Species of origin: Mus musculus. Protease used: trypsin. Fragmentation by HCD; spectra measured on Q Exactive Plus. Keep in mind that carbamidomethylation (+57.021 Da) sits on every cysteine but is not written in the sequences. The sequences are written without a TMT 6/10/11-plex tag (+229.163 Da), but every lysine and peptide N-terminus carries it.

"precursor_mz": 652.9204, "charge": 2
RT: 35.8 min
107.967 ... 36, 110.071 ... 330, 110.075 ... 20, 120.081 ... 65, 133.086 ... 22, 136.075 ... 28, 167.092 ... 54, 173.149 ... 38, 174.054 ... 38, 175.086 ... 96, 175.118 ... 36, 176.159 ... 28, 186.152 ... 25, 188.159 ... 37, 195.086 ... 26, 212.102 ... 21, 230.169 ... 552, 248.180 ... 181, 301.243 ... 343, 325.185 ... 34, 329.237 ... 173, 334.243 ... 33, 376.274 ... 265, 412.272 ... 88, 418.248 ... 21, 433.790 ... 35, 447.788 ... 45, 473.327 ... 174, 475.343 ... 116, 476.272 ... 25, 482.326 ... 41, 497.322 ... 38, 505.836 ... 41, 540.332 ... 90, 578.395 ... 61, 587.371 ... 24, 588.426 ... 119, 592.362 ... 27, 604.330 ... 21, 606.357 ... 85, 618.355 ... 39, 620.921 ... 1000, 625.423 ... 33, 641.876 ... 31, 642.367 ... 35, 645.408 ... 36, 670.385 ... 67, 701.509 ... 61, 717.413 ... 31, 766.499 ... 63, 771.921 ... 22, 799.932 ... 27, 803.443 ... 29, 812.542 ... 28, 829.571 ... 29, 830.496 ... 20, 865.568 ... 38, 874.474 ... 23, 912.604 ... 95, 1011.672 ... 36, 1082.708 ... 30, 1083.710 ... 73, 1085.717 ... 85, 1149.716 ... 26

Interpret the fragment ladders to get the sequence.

Taking the precursor at m/z 652.9204 with its charge of 2+, we get a neutral mass of 1303.826 Da.

y series, read from the C-terminus, beginning at water plus a proton (19.018):
y1 376.274: +357.256 = K(+229.16)
y2 475.343: +99.069 = V
y3 588.426: +113.083 = L/I
y4 701.509: +113.083 = L/I
y5 829.571: +128.062 = Q
Subtract the last y ion from the whole peptide (MH+): 475.26 = perhaps M(+15.99) + V, after taking off the terminal +229.16 (order unknown)

Here is the b series, read from the N-terminus and starting from a proton (1.007):
b1 329.237: +328.230 = V with the terminal +229.16
b2 476.272: +147.035 = M(+15.99)
b3 604.330: +128.058 = Q
b4 717.413: +113.083 = L/I
b5 830.496: +113.083 = L/I
Delta (MH+ - H2O - last b): 456.33 = perhaps K(+229.16) + V (order unknown)

Sequence matched: VM[Oxidation]QIIVK (theoretical mass 1303.830 Da). These steps cannot tell L from I.

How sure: firm
Fragment assignments:
intact tag	230.169
a(1)	301.243
b(1)	329.237
y(1)	376.274
b(2)-CH4SO	412.272
y(2)	475.343
b(2)	476.272
b(3)-CH4SO	540.332
y(3)	588.426
b(3)	604.330
parent-CH4SO++	620.921
y(4)	701.509
b(4)	717.413
b(5)-CH4SO	766.499
y(5)-NH3	812.542
y(5)	829.571
b(5)	830.496
b(6)-CH4SO	865.568
y(6)-CH4SO	912.604